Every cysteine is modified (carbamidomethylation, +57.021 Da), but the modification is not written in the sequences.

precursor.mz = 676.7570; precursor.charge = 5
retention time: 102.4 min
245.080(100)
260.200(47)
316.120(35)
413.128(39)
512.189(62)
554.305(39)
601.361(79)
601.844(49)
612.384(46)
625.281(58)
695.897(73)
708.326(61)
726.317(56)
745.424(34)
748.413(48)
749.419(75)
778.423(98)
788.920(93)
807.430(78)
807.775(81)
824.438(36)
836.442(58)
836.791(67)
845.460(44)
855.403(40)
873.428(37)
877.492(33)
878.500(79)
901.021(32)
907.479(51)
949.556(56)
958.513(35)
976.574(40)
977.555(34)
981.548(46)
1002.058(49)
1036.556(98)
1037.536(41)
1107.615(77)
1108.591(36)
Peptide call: DCHVLTFSSSGSVSDHLVLHPQLATGNFIIK (prob. 0.90)
Mass error: +13.5 ppm | Backbone bonds with an ion: 13 of 30 | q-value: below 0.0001
Fragment ions:
245.080(100) "?"
260.200(47) "y2"
316.120(35) "?"
413.128(39) "b3"
512.189(62) "b4"
554.305(39) "?"
601.361(79) "y11++"
601.844(49) "?"
612.384(46) "?"
625.281(58) "b5"
695.897(73) "?"
708.326(61) "b6-H2O"
726.317(56) "b6"
745.424(34) "?"
748.413(48) "?"
749.419(75) "y21+++"
778.423(98) "y22+++"
788.920(93) "?"
807.430(78) "y23+++"
807.775(81) "?"
824.438(36) "?"
836.442(58) "y24+++"
836.791(67) "?"
845.460(44) "?"
855.403(40) "?"
873.428(37) "?"
877.492(33) "?"
878.500(79) "?"
901.021(32) "y16++"
907.479(51) "?"
949.556(56) "?"
958.513(35) "?"
976.574(40) "y9"
977.555(34) "?"
981.548(46) "?"
1002.058(49) "y18++"
1036.556(98) "?"
1037.536(41) "?"
1107.615(77) "?"
1108.591(36) "?"

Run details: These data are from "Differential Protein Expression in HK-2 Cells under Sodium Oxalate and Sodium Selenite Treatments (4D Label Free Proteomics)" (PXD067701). Organism of origin: Homo sapiens. Experimental condition: strain: HK-2; material: cells. The protein sample was treated with trypsin for digestion. The peptide ions were fragmented by HCD; the mass spectrometer was Q Exactive.